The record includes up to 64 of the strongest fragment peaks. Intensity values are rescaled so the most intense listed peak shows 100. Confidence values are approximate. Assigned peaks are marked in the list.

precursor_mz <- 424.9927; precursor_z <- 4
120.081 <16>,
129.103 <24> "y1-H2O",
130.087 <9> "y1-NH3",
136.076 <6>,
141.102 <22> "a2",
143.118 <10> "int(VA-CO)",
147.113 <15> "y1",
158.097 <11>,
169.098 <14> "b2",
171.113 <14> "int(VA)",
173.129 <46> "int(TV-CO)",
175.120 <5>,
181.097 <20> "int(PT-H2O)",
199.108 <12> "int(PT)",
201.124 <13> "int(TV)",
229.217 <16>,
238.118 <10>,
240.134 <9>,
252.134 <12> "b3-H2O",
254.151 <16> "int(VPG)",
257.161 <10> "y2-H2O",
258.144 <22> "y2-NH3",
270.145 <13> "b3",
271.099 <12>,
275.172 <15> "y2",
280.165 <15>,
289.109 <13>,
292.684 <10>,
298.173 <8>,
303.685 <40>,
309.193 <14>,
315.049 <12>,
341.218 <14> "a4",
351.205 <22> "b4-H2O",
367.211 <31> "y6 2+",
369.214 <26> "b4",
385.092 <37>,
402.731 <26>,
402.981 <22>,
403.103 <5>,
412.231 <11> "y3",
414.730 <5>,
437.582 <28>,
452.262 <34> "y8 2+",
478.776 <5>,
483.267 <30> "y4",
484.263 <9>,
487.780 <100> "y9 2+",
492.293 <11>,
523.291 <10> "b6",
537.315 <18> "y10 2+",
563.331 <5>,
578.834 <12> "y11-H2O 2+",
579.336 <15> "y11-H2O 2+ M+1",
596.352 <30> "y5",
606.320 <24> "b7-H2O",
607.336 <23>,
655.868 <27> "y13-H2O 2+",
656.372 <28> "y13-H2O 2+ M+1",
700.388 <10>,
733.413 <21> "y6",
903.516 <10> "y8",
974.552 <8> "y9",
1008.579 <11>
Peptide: APTVPGTVAGLHLAHQK 0.99
Mods: none | Calculated mass: 1695.9420 Da | Intensity explained: 66% | Bond coverage: 13 of 16 | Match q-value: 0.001 | From protein: Glutathione hydrolase proenzyme (CCNA_01035, A0A0H3C5B7) | Location: 196-212 | Measured neutral mass: 1695.942 Da

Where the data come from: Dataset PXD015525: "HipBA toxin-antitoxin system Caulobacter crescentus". Organism: Caulobacter vibrioides NA1000. Conditions of this sample: strain: NA1000; material: cells; genotype: wild type; time: exponential phase; medium: PYE; extract: SCX fraction, IMAC phosphopeptide enrichment. The protease used was trypsin. Instrument = Q Exactive; fragmentation = HCD.